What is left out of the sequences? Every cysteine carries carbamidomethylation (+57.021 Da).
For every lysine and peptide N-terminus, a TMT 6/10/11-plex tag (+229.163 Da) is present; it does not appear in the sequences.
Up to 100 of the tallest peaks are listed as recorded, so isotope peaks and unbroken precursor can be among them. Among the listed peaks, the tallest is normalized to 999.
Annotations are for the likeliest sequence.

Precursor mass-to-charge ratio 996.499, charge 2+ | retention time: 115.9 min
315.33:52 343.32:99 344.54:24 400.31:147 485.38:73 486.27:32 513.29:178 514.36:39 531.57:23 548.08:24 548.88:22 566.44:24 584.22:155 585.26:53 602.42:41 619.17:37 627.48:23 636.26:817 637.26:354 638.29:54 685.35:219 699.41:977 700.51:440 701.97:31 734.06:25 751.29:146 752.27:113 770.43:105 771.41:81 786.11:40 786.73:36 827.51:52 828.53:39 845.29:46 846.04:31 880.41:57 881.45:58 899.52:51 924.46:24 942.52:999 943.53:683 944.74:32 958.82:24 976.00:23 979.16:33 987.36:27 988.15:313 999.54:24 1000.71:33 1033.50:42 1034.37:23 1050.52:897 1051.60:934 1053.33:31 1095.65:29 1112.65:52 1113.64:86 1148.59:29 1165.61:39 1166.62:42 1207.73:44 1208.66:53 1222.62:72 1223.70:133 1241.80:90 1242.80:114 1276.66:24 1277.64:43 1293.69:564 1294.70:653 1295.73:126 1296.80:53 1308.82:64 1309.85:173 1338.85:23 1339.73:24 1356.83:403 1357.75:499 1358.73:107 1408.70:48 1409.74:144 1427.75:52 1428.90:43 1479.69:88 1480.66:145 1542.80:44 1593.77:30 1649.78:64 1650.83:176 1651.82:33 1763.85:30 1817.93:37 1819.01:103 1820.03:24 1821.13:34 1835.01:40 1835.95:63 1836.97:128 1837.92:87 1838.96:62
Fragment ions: 315.33 [a1]; 343.32 [b1]; 400.31 [b2]; 485.38 [a3]; 513.29 [b3]; 514.36 [b3 iso1]; 566.44 [b4-H2O]; 584.22 [b4]; 585.26 [b4 iso1]; 636.26 [y5]; 637.26 [y5 iso1]; 699.41 [b5]; 700.51 [b5 iso1]; 751.29 [y6]; 770.43 [b6]; 827.51 [b7]; 880.41 [y7]; 924.46 [b8-H2O]; 942.52 [b8]; 943.53 [b8 iso1]; 999.54 [b9]; 1033.50 [y9-NH3]; 1034.37 [y9-NH3 iso1]; 1050.52 [y9]; 1112.65 [b10]; 1165.61 [y10]; 1222.62 [y11]; 1223.70 [b11-H2O]; 1241.80 [b11]; 1293.69 [y12]; 1356.83 [b12]; 1408.70 [y13]; 1409.74 [b13-H2O]; 1427.75 [b13]; 1428.90 [b13 iso1]; 1479.69 [y14]; 1649.78 [y16]; 1817.93 [b16]
Suggested sequence: LGLADAGDGIEDANFER, 99%
Modifications: only the fixed ones | Molecular formula: C82[13C]4H135N22[15N]O31 | Calculated mass: 1990.9799 Da | Backbone bonds with an ion: 14 of 16 | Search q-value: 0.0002 | Protein match: leucine--tRNA ligase (PAPYR_1880, A0ABQ8URH5) | Protein's organism: Paratrimastix pyriformis | Order not fixed by the main ion series: N14-E16

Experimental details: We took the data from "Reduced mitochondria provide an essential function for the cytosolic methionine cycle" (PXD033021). The sample originates from Paratrimastix pyriformis. Sample details: material: cells; tmt channels: differential centrifugation subcellular fractions (LOPIT). Enzyme used for proteolysis: trypsin. The fragmentation method was CID, and the measurements were made on Orbitrap Fusion. Fragments were measured at unit resolution, so match them within 0.5 m/z.